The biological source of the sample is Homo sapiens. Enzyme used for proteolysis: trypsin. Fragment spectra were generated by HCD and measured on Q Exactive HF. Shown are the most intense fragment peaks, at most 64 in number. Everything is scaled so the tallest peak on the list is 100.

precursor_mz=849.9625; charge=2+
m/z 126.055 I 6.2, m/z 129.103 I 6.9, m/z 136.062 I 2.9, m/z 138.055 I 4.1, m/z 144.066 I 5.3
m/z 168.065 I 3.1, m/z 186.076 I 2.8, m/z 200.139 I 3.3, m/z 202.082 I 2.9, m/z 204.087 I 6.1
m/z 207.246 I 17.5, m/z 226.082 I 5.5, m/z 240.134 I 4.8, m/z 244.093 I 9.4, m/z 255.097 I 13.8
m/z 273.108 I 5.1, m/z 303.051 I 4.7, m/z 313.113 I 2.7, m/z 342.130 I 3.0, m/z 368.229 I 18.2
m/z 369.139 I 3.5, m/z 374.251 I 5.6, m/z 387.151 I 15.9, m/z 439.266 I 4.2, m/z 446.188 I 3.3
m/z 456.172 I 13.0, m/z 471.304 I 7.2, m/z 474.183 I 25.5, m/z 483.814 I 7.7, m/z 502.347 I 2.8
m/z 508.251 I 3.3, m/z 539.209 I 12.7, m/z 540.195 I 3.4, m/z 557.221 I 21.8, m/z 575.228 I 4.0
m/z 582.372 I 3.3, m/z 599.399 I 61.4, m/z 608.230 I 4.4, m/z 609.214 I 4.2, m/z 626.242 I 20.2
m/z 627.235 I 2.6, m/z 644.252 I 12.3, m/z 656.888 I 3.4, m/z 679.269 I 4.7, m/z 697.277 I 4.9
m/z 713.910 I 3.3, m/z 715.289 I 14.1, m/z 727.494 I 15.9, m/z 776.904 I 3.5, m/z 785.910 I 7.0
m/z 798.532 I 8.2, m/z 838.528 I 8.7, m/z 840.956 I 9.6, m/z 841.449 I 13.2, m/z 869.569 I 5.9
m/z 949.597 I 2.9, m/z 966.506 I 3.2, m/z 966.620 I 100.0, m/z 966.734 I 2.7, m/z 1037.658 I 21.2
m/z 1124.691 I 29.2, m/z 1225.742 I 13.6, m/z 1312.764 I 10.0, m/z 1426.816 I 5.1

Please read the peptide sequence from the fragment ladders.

Given a precursor m/z of 849.9625 and a charge of 2+, the neutral mass equals 1697.910 Da.

y series, read from the C-terminus, beginning at water plus a proton (19.018):
y? 374.251: +355.233 = residues left unassigned
y? 502.347: +128.096 = K
y? 599.399: +97.052 = P
y? 727.494: +128.095 = K
y? 798.532: +71.038 = A
y? 869.569: +71.037 = A
y? 966.620: +97.051 = P
y? 1037.658: +71.038 = A
y? 1124.691: +87.033 = S
y? 1225.742: +101.051 = T
y? 1312.764: +87.022 = S
y? 1426.816: +114.052 = N
Last y ion to MH+: 272.10 = residues left unassigned

From a start of one proton (1.007), the b ions read from the N-terminal end:
b1 144.066: +143.059 = T with the terminal +42.01
b2 273.108: +129.042 = E
b3 387.151: +114.043 = N
b4 474.183: +87.032 = S
b5 575.228: +101.045 = T

So far the sequence reads (ac)-TENSTSAPAAKPK{355.233}, with masses in place of the unread parts.

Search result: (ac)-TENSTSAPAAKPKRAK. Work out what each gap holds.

355.233: RAK, 355.233 by calculation
Total: 1697.906 Da calculated, 1697.910 Da from the precursor.

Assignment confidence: confident, 99%
Ion assignments:
| m/z | ion |
|---|---|
| 374.251 | y3 |
| 502.347 | y4 |
| 599.399 | y5 |
| 727.494 | y6 |
| 798.532 | y7 |
| 869.569 | y8 |
| 966.620 | y9 |
| 483.814 | y9^2 |
| 1037.658 | y10 |
| 1124.691 | y11 |
| 1225.742 | y12 |
| 1312.764 | y13 |
| 656.888 | y13^2 |
| 1426.816 | y14 |
| 713.910 | y14^2 |
| 144.066 | b1 |
| 273.108 | b2 |
| 387.151 | b3 |
| 474.183 | b4 |
| 575.228 | b5 |
| 776.904 | b15^2 |
| 129.103 | y1-18 |
| 200.139 | y2-18 |
| 582.372 | y5-17 |
| 949.597 | y9-17 |
| 255.097 | b2-18 |
| 369.139 | b3-18 |
| 456.172 | b4-18 |
| 557.221 | b5-18 |
| 644.252 | b6-18 |
| 715.289 | b7-18 |
| 446.188 | a4 |
| 840.956 | p-18^2 |
| 841.449 | p-17^2 |
| 202.082 | internal NS |
| 226.082 | internal EN-18 |
| 240.134 | internal APA |
| 244.093 | internal EN |
| 368.229 | internal PAAK |